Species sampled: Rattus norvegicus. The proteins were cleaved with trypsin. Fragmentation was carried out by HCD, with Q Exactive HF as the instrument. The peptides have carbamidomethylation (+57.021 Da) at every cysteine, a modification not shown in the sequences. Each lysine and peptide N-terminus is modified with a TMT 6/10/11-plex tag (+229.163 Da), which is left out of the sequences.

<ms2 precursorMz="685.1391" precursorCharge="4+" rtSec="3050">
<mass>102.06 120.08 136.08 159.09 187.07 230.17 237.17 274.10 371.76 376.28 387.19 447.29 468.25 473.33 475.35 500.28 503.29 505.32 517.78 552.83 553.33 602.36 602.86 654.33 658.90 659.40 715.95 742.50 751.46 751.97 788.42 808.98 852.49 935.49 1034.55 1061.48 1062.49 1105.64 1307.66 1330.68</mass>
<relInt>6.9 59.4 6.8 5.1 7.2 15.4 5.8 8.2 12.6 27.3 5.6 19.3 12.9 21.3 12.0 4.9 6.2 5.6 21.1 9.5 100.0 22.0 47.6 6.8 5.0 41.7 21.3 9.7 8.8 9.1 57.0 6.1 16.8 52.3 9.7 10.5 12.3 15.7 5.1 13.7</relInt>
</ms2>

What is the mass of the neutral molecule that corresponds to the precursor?
2736.527 Da, which is the difference m/z − 1.00728 multiplied by 4.

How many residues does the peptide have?
18 residues long.

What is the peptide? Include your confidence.
CLVGEFVSDALLVPDKCK
Match confidence: near certain, 99%
Also possible: none

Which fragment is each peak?
* 102.06 = immonium E
* 120.08 = immonium F
* 187.07 = int GE
* 230.17 = whole tag
* 274.10 = int SDA
* 376.28 = y_1
* 387.19 = int SDAL
* 447.29 = y_3(2+)
* 503.29 = b_2
* 553.33 = y_5(2+)
* 602.36 = b_3
* 602.86 = y_6(2+)
* 659.40 = y_7(2+)
* 715.95 = y_8(2+)
* 751.46 = y_9(2+)
* 751.97 = y_9(2+)+i
* 788.42 = b_5
* 808.98 = y_10(2+)
* 852.49 = y_11(2+)
* 935.49 = b_6
* 1034.55 = b_7
* 1105.64 = y_5
* 1307.66 = b_10